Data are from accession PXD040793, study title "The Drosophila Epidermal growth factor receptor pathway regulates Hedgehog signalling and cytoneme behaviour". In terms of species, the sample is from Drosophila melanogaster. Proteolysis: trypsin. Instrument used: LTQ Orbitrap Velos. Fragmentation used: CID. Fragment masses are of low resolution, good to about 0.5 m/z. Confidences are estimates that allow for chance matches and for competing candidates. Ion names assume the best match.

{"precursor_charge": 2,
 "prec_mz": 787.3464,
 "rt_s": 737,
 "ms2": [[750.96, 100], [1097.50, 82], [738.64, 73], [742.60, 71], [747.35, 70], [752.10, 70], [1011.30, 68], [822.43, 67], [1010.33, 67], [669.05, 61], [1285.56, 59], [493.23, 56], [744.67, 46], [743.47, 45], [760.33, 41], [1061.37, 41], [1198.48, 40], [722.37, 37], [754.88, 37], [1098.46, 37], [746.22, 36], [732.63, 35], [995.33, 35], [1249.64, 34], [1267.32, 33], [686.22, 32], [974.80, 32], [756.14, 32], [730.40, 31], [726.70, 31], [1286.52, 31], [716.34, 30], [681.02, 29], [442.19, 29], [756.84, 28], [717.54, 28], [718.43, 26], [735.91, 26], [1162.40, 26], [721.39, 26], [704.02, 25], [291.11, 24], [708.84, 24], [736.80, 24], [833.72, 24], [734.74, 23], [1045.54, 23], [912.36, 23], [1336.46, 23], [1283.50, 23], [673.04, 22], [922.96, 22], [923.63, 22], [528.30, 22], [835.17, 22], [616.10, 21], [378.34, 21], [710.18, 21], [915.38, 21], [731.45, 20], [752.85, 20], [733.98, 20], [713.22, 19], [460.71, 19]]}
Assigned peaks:
- 1097.50: y11
- 822.43: y8
- 1010.33: y10
- 1285.56: y13
- 493.23: y5
- 1198.48: y12
- 1098.46: y11 M+1
- 730.40: y15^2+
- 1286.52: y13 M+1
- 721.39: y7
- 291.11: y3
- 1283.50: b13
- 923.63: y9
- 378.34: y4
Peptide call: NSSSTSSTTDLDSGSK (confidence 99%)
Modifications: none
Monoisotopic mass: 1572.6751 Da
Precursor mass error: +2.0 ppm
Matched intensity: 25%
Backbone bonds with an ion: 11 of 15
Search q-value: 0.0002
Species: Drosophila melanogaster